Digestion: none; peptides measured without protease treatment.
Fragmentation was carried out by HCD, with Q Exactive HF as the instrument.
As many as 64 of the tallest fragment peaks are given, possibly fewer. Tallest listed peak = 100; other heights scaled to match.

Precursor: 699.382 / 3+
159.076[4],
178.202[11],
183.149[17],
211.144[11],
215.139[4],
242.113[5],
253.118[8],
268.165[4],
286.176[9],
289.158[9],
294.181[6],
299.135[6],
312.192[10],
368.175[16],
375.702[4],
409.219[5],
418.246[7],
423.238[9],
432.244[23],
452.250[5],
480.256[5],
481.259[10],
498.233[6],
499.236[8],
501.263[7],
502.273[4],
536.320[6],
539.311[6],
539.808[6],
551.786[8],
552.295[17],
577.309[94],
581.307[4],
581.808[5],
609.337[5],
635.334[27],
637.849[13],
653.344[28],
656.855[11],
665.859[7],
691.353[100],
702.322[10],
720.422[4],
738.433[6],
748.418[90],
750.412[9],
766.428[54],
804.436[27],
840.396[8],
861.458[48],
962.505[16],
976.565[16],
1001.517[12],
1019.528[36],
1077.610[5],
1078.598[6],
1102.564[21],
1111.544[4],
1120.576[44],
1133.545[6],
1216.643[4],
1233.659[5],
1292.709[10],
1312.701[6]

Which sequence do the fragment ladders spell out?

Precursor (3+) at m/z 699.382: neutral mass 2095.124 Da.

Reading the y ions from the C-terminus, with water plus a proton (19.018) as the start:
y2 253.118: +234.100 = maybe A + Y, or F + S, or H + P; order not shown
y3 409.219: +156.101 = R
y4 480.256: +71.037 = A
y5 577.309: +97.053 = P
y6 691.353: +114.044 = N
y7 804.436: +113.083 = L/I
y8 861.458: +57.022 = G
y9 962.505: +101.047 = T
y10 1019.528: +57.023 = G
y11 1120.576: +101.048 = T
y12 1233.659: +113.083 = L/I
From the final y ion to the full peptide (MH+): 862.47 = an open gap

We read the b series from the N-terminus, starting from a proton (1.007):
b 368.175: +367.168 = an open gap
b 481.259: +113.084 = L/I
b 552.295: +71.036 = A
b 653.344: +101.049 = T
b 766.428: +113.084 = L/I
b 976.565: +210.137 = maybe L/I + P; order not shown
b 1077.610: +101.045 = T
b 1292.709: +215.099 = maybe N + T, or Q + S; order not shown

Between the cleavages of b 766.428 and y 1233.659, by the precursor mass: 97.05 = P

So far the sequence reads [367.168]LATLPLTGTGLNPAR[234.100], with masses in place of the unread parts. Mass does not tell L from I, so L stands for either.

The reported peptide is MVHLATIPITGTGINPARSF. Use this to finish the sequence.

- MVH: calculated 367.168, observed 367.168
- SF: calculated 234.100, observed 234.100
The peptide's calculated mass is 2095.125 Da.

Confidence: firm
What each peak is:
253.118 → y2
409.219 → y3
480.256 → y4
577.309 → y5
289.158 → y5(2+)
691.353 → y6
804.436 → y7
861.458 → y8
962.505 → y9
1019.528 → y10
1120.576 → y11
1233.659 → y12
665.859 → y13(2+)
368.175 → b3
481.259 → b4
552.295 → b5
653.344 → b6
766.428 → b7
432.244 → b8(2+)
976.565 → b9
1077.610 → b10
539.311 → b10(2+)
1292.709 → b13
1001.517 → y10-H2O
501.263 → y10-H2O(2+)
1102.564 → y11-H2O
551.786 → y11-H2O(2+)
1216.643 → y12-NH3
1312.701 → y13-H2O
656.855 → y13-H2O(2+)
635.334 → b6-H2O
748.418 → b7-H2O
423.238 → b8-H2O(2+)
609.337 → b12-H2O(2+)
637.849 → b13-H2O(2+)
738.433 → a7
159.076 → int TG
183.149 → int IP-CO
211.144 → int IP
215.139 → int TI
268.165 → int LAT-H2O
286.176 → int LAT
294.181 → int TIP-H2O
312.192 → int TIP
539.808 → b10(2+) iso1